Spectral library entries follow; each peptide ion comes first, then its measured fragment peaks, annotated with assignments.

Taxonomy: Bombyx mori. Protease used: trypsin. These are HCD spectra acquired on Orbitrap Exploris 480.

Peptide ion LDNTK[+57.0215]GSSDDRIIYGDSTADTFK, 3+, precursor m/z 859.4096
974.452 : 100% <y18^2>
801.396 : 60% <y14^2>
395.230 : 45% <y3>
294.182 : 40% <y2>
841.391 : 36%
1067.016 : 29% <y19^2>
1104.486 : 27% <y10>
769.373 : 24% <y7>
229.118 : 21% <b2>
1091.507 : 20% <b20^2>
186.124 : 20%
941.423 : 19% <y9>
783.377 : 18% <y21^3>
1553.680 : 17%
743.882 : 17% <y13^2>
945.940 : 16% <y17^2>
853.738 : 16% <precursor-NH3^3>
343.162 : 16% <b3>
510.258 : 14% <y4>
844.417 : 14%
270.143 : 14%
680.330 : 14% <b12^2>
736.872 : 13% <b13^2>
1067.991 : 13%
821.720 : 13% <y22^3>
213.087 : 12%
444.209 : 12% <b4>
1117.542 : 12% <y20^2>
965.448 : 11% <y18-H2O^2>
623.786 : 11% <b11^2>
904.431 : 11% <b16^2>
844.734 : 11%
201.124 : 10% <a2>
902.427 : 10% <y16^2>
712.009 : 10%
1133.521 : 10% <b21-NH3^2>
853.416 : 9%
816.368 : 9%
426.197 : 8% <b4-H2O>
216.098 : 8% <internal NT>
Match confidence: 90%